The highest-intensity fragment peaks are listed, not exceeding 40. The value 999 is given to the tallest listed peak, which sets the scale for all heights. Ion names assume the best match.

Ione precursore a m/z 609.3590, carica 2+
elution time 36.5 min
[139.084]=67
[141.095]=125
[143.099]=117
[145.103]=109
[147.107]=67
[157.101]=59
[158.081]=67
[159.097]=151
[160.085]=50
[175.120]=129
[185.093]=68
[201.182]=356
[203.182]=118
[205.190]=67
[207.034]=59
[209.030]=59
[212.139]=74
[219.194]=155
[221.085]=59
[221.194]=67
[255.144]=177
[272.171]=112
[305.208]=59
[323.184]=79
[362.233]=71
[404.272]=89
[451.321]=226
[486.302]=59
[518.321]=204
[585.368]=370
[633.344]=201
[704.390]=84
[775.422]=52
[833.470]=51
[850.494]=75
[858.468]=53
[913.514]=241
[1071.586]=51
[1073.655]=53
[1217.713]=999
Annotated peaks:
| m/z | ion |
|---|---|
| 175.120 | y1 +R |
| 272.171 | y2 +P |
| 486.302 | y4 +TL |
| 585.368 | y5 +V |
| 362.233 | b1 +[iTRAQ8plex]-G |
| 518.321 | b3 +GV |
| 633.344 | b4 +D |
| 833.470 | b6 +VT |
| 255.144 | y2-NH3 |
| 1217.713 | precursor |
Ranked matches:
#1 [iTRAQ8plex]-GGVDVTLPR, probability 99%
Monoisotopic mass: 1216.7082 Da; Precursor mass error: -3.9 ppm; Cleavages seen: 7 of 8; From protein: Neuroblast differentiation-associated protein AHNAK (AHNAK, Q09666); Position in protein: 585-593; Species: Homo sapiens; Neutral mass: 1216.703 Da

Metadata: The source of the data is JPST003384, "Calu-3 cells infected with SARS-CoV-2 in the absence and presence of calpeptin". Species sampled: Homo sapiens. Experimental condition: strain: Calu-3; material: cells. Enzymatic digestion was performed using trypsin. Run on TripleTOF 5600.